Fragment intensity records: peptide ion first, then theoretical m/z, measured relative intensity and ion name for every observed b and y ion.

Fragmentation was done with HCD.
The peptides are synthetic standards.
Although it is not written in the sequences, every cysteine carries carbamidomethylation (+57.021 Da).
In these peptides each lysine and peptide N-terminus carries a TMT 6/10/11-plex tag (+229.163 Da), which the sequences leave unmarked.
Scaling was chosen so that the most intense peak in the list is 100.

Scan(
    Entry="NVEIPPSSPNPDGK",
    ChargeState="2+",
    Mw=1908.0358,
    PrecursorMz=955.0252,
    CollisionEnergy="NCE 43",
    mz=np.array([344.213, 376.276, 433.297, 443.282, 548.324, 572.324, 612.825, 645.377, 685.408, 759.420, 856.473, 943.505, 1030.537, 1127.589, 1224.642]),
    intensity=np.array([49, 7, 50, 36, 2, 100, 2, 26, 11, 3, 10, 2, 2, 3, 4]),
    ion=["b1", "y1", "y2", "b2", "y3", "b3", "y10²⁺", "y4", "b4", "y5", "y6", "y7", "y8", "y9", "y10"]
)

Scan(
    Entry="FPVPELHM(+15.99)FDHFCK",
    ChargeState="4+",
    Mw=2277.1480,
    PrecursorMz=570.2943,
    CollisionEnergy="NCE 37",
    mz=np.array([268.657, 342.191, 376.276, 377.239, 410.720, 456.213, 468.234, 474.291, 493.907, 525.303, 536.306, 541.768, 569.272, 573.360, 598.820, 615.286, 683.375, 683.815, 729.868, 740.357, 799.455, 804.879, 820.434, 853.405, 912.539, 935.461, 1082.529]),
    intensity=np.array([3, 7, 33, 100, 11, 8, 4, 14, 4, 9, 59, 9, 7, 71, 3, 14, 30, 12, 8, 5, 35, 3, 13, 8, 15, 6, 7]),
    ion=["y2²⁺", "y3²⁺", "y1", "b1", "y4²⁺", "y8³⁺", "y5²⁺", "b2", "y9³⁺", "b7²⁺", "y2", "y6²⁺", "y11³⁺", "b3", "b8²⁺", "y7²⁺", "y3", "y8²⁺", "b10²⁺", "y9²⁺", "b5", "y10²⁺", "y4", "y11²⁺", "b6", "y5", "y6"]
)

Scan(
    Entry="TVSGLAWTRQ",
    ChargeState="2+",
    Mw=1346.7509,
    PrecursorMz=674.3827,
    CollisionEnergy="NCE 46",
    mz=np.array([147.076, 303.178, 331.218, 404.225, 416.227, 430.286, 517.318, 574.340, 590.305, 601.348, 661.342, 687.424, 758.461, 774.426, 831.447, 918.479, 944.540, 1017.548]),
    intensity=np.array([16, 8, 50, 8, 4, 24, 22, 94, 6, 7, 6, 100, 78, 4, 9, 16, 6, 14]),
    ion=["y1", "y2", "b1", "y3", "y7²⁺", "b2", "b3", "b4", "y4", "b9²⁺", "y5", "b5", "b6", "y6", "y7", "y8", "b7", "y9"]
)

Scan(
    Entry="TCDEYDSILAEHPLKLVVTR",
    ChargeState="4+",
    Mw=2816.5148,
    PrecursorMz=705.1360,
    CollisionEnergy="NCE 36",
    mz=np.array([175.119, 276.167, 331.218, 375.235, 431.285, 472.826, 474.303, 491.249, 497.978, 529.368, 535.673, 573.368, 577.895, 587.388, 602.379, 606.275, 646.424, 710.945, 735.318, 746.464, 803.006, 859.548, 898.381, 903.064, 960.578, 1013.408, 1100.440, 1154.782, 1213.524, 1326.609, 1397.646, 1526.688]),
    intensity=np.array([16, 3, 3, 2, 6, 2, 5, 5, 3, 5, 6, 3, 100, 5, 3, 17, 41, 30, 46, 67, 67, 10, 10, 13, 10, 25, 44, 17, 21, 5, 3, 5]),
    ion=["y1", "y2", "b1", "y3", "y9³⁺", "y6²⁺", "y4", "b2", "y11³⁺", "y7²⁺", "y12³⁺", "y13³⁺", "y8²⁺", "y5", "y14³⁺", "b3", "y9²⁺", "y10²⁺", "b4", "y11²⁺", "y12²⁺", "y13²⁺", "b5", "y14²⁺", "y15²⁺", "b6", "b7", "y8", "b8", "b9", "b10", "b11"]
)

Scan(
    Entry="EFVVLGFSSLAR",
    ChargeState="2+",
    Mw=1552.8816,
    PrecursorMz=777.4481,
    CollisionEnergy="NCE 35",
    mz=np.array([175.119, 246.156, 359.213, 446.272, 506.281, 533.304, 605.350, 680.373, 704.418, 737.394, 817.502, 850.478, 874.524, 949.547, 1021.592, 1048.615, 1108.624, 1195.683, 1308.740, 1379.777]),
    intensity=np.array([77, 8, 100, 7, 72, 8, 85, 8, 97, 60, 57, 68, 50, 73, 17, 39, 10, 76, 6, 13]),
    ion=["y1", "y2", "b1", "y4", "b2", "y5", "b3", "y6", "b4", "y7", "b5", "y8", "b6", "y9", "b7", "y10", "b8", "y11", "b10", "b11"]
)

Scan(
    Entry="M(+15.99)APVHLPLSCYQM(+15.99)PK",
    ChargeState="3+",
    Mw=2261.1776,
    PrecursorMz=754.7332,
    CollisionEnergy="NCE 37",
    mz=np.array([237.168, 376.276, 391.215, 447.757, 448.243, 473.328, 496.283, 545.295, 552.826, 620.364, 644.364, 684.846, 748.422, 781.423, 821.918, 894.507, 911.486, 1071.516, 1158.548, 1271.633, 1351.706, 1368.685]),
    intensity=np.array([2, 21, 60, 15, 21, 100, 3, 5, 3, 10, 75, 3, 6, 29, 1, 12, 4, 2, 4, 1, 3, 3]),
    ion=["y2²⁺", "y1", "b5²⁺", "b6²⁺", "b2", "y2", "b7²⁺", "b3", "b8²⁺", "y3", "b4", "y9²⁺", "y4", "b5", "b12²⁺", "b6", "y5", "y6", "y7", "y8", "b10", "y9"]
)